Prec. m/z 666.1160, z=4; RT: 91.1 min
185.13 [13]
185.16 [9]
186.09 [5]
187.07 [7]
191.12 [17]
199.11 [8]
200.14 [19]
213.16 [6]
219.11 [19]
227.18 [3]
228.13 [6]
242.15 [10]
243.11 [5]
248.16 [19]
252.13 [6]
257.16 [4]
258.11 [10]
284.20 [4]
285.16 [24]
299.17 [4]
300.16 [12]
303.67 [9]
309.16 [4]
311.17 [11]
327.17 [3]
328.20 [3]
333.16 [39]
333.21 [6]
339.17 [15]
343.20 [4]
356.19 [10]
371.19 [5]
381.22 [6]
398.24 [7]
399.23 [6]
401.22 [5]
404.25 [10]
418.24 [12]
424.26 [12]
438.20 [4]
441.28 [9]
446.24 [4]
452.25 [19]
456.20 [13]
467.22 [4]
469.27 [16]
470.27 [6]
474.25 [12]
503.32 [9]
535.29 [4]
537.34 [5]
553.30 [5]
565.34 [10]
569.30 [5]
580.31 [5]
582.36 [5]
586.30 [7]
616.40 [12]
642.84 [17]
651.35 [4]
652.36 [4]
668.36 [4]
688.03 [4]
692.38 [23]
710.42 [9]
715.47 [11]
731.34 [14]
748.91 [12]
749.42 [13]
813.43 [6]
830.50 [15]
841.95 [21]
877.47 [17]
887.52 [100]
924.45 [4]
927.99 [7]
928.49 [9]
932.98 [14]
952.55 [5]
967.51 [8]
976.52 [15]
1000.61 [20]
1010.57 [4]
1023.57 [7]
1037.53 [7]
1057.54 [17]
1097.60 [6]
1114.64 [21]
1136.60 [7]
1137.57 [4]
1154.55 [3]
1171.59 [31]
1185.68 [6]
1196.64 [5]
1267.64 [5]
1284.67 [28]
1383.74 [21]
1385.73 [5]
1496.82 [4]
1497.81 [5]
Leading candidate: LANGLLQPTAGEIVINGLRPC[+57.0215]PETK
Reliability: 99%
Mods: carbamidomethylation on C21 | Chemical formula: C116H197N33O36S | Calculated monoisotopic mass: 2660.4320 Da | Explained intensity: 48% | Bonds covered: 18 of 24 | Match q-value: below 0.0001 | Organism: Streptococcus mutans | Measured neutral mass: 2660.435 Da
Assignments: [(1171.59, "y10"), (1284.67, "y11"), (285.16, "internal NGL"), (692.38, "y12(2+)"), (841.95, "y15(2+)"), (1383.74, "y12"), (248.16, "y2"), (452.25, "b5-NH3"), (877.47, "y16(2+)"), (642.84, "y11(2+)"), (1057.54, "y9"), (469.27, "b5"), (339.17, "b4-NH3"), (976.52, "y18(2+)"), (731.34, "y6"), (749.42, "y13(2+) isotope"), (185.13, "b2"), (748.91, "y13(2+)"), (474.25, "y4"), (300.16, "internal GEI"), (565.34, "b6-NH3"), (258.11, "internal AGE"), (356.19, "b4"), (710.42, "b7"), (441.28, "a5"), (928.49, "y17(2+) isotope"), (967.51, "y18-H2O(2+)"), (398.24, "internal NGLL"), (586.30, "y10(2+)"), (927.99, "y17(2+)"), (813.43, "y14(2+)"), (399.23, "internal GEIV"), (569.30, "internal PTAGEI"), (243.11, "internal ANG"), (371.19, "internal AGEI"), (582.36, "b6"), (1267.64, "y11-NH3"), (284.20, "internal GLL"), (299.17, "b3"), (1496.82, "y13"), (651.35, "y18(3+)"), (309.16, "internal QPT-H2O"), (327.17, "internal QPT"), (328.20, "a4"), (1154.55, "y10-NH3")]
Apparently also in the isolation window: FANIGDVIVASVK (2+, m/z 666.88): b2 219.11, b3 333.16, y3 333.21, y4 404.25, b4 446.24, y5 503.32, y6 616.40, y7 715.47, y8 830.50, y9 887.52, y10 1000.61, y11 1114.64, y12 1185.68

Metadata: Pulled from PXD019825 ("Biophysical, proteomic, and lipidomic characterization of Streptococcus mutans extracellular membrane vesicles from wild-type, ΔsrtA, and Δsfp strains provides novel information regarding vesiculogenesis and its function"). The sample was taken from Streptococcus mutans serotype C. Sample conditions: material: cytoplasmic membrane; medium: Terleckyj defined medium; genotype: wild type. The peptides result from digestion with trypsin. Instrument used: Q Exactive HF.